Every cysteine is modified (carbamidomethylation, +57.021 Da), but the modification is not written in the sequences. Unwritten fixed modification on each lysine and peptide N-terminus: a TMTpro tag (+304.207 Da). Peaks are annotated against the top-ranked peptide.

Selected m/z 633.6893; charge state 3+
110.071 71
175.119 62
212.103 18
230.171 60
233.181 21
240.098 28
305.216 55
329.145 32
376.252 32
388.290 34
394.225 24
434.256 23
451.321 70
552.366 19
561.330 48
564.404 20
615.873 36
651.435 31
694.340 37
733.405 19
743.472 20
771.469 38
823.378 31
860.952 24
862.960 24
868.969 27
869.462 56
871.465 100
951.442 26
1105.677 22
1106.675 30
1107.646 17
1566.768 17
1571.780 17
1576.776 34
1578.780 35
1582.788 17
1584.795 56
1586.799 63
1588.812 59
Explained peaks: 175.119 = y1 | 305.216 = tag ion | 434.256 = b1 | 694.340 = b3 | 733.405 = y9 2+ | 823.378 = b4 | 951.442 = b5
Best match: EMEEQVEIKR, probability 0.99
Modified residues: only the fixed ones
Chemical formula: C69[13C]14H141N17[15N]4O26S
Mass error: +1.7 ppm
Matched intensity: 17%
Cleavages seen: 5 of 9
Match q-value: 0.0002
Protein: Ecotropic viral integration site 5 protein homolog (EVI5, O60447)
Location: 422-431
Precursor neutral mass: 1898.046 Da
Residues whose order the peaks leave open: M2-E3, V6-K9

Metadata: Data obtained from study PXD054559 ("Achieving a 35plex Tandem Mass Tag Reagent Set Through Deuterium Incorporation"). The sample under study is from Homo sapiens. Conditions of this sample: material: cells. The proteins underwent trypsin digestion. Method used for fragmentation: HCD.